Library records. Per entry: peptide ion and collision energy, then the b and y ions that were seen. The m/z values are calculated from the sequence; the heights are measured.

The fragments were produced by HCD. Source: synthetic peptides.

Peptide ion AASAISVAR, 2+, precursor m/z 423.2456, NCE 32
	143.081:33 [b2]
	175.119:28 [y1]
	230.114:15 [b3]
	246.156:7 [y2]
	273.174:2 [y5++]
	301.151:5 [b4]
	345.224:14 [y3]
	432.257:100 [y4]
	545.341:71 [y5]
	616.378:33 [y6]
	703.410:74 [y7]
	774.447:6 [y8]

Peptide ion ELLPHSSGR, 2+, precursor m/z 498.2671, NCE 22
	175.119:1 [y1]
	232.140:1 [y2]
	243.134:48 [b2]
	272.135:7 [y5++]
	319.172:2 [y3]
	320.662:94 [y6++]
	356.218:18 [b3]
	377.204:33 [y7++]
	406.204:7 [y4]
	433.746:6 [y8++]
	543.263:6 [y5]
	590.330:3 [b5]
	640.316:100 [y6]
	753.400:10 [y7]

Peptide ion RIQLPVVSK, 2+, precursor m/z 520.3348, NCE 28
	147.113:57 [y1]
	234.145:95 [y2]
	304.698:14 [b5++]
	333.213:23 [y3]
	403.766:8 [b7++]
	511.335:51 [b4]
	529.334:12 [y5]
	707.456:89 [b6]
	806.525:100 [b7]

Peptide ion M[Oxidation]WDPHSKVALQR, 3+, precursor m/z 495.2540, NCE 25
	175.119:1 [y1]
	303.178:1 [y2]
	334.122:12 [b2]
	357.735:2 [y6++]
	401.251:6 [y7++]
	416.262:5 [y3]
	449.149:21 [b3]
	449.697:4 [b7++]
	469.780:8 [y8++]
	487.299:11 [y4]
	499.232:1 [b8++]
	518.307:100 [y9++]
	534.750:1 [b9++]
	575.820:23 [y10++]
	586.367:10 [y5]
	591.292:1 [b10++]
	668.860:13 [y11++]
	714.462:2 [y6]
	801.494:7 [y7]

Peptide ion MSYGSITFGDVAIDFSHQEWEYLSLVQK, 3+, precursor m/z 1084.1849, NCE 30
	147.113:42 [y1]
	219.080:70 [b2]
	275.171:93 [y2]
	374.240:100 [y3]
	382.143:10 [b3]
	439.165:33 [b4]
	487.324:55 [y4]
	526.197:31 [b5]
	574.356:95 [y5]
	687.440:38 [y6]
	740.328:9 [b7]
	850.503:42 [y7]
	897.446:24 [y14++]
	954.960:22 [y15++]
	979.546:29 [y8]
	1011.502:12 [y16++]
	1047.021:34 [y17++]
	1096.555:27 [y18++]
	1154.068:11 [y19++]
	1165.625:25 [y9]
	1182.579:63 [y20++]
	1256.113:43 [y21++]
	1294.668:23 [y10]
	1306.637:84 [y22++]
	1422.726:28 [y11]
	1646.817:10 [y13]

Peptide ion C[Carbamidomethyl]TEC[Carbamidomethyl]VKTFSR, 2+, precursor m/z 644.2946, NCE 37
	175.119:27 [y1]
	262.086:34 [b2]
	262.151:5 [y2]
	391.128:23 [b3]
	409.219:23 [y3]
	449.234:23 [y7++]
	510.267:70 [y4]
	513.755:16 [y8++]
	551.159:6 [b4]
	564.279:18 [y9++]
	638.362:100 [y5]
	737.430:54 [y6]
	897.461:91 [y7]
	1026.504:83 [y8]
	1127.551:19 [y9]

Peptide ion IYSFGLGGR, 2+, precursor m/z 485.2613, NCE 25
	175.119:1 [y1]
	232.140:1 [y2]
	277.155:24 [b2]
	289.162:5 [y3]
	303.672:1 [y6++]
	347.188:1 [y7++]
	364.187:6 [b3]
	402.246:3 [y4]
	428.719:3 [y8++]
	459.267:19 [y5]
	511.255:1 [b4]
	568.277:1 [b5]
	606.336:15 [y6]
	681.361:1 [b6]
	693.368:100 [y7]
	856.431:20 [y8]

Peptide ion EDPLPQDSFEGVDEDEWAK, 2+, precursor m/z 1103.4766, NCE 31
	147.113:6 [y1]
	218.150:11 [y2]
	245.077:25 [b2]
	342.130:39 [b3]
	404.229:12 [y3]
	455.214:14 [b4]
	533.272:11 [y4]
	552.266:3 [b5]
	648.299:6 [y5]
	680.325:1 [b6]
	777.341:12 [y6]
	795.352:1 [b7]
	827.847:1 [y14++]
	876.373:100 [y15++]
	892.368:20 [y7]
	932.915:3 [y16++]
	981.442:7 [y17++]
	991.437:5 [y8]
	1048.458:26 [y9]
	1158.495:1 [b10]
	1177.501:13 [y10]
	1324.569:7 [y11]
	1411.601:9 [y12]
	1526.628:7 [y13]
	1654.687:1 [y14]
	1751.740:9 [y15]

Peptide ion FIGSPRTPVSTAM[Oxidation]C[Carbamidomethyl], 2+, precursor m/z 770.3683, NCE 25
	179.048:41 [y1]
	261.160:31 [b2]
	318.181:8 [b3]
	326.084:100 [y2]
	397.121:32 [y3]
	405.213:19 [b4]
	498.169:16 [y4]
	568.265:13 [y10++]
	572.311:5 [b11++]
	585.201:43 [y5]
	607.830:19 [b12++]
	611.781:5 [y11++]
	640.292:31 [y12++]
	658.367:8 [b6]
	681.348:46 [b13++]
	684.269:1 [y6]
	696.834:6 [y13++]
	759.415:23 [b7]
	781.322:18 [y7]
	882.370:4 [y8]
	955.536:73 [b9]
	1038.471:1 [y9]
	1042.568:27 [b10]
	1135.523:47 [y10]
	1143.616:30 [b11]
	1214.653:75 [b12]
	1222.555:6 [y11]
	1279.577:48 [y12]
	1361.688:26 [b13]

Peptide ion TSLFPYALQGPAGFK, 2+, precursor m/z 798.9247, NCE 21
	147.113:11 [y1]
	302.171:25 [b3]
	449.239:34 [b4]
	574.809:39 [y11++]
	576.314:15 [y6]
	648.343:50 [y12++]
	704.373:7 [y7]
	709.356:7 [b6]
	780.393:16 [b7]
	817.457:11 [y8]
	888.494:10 [y9]
	1051.557:7 [y10]
	1148.610:100 [y11]
	1295.678:34 [y12]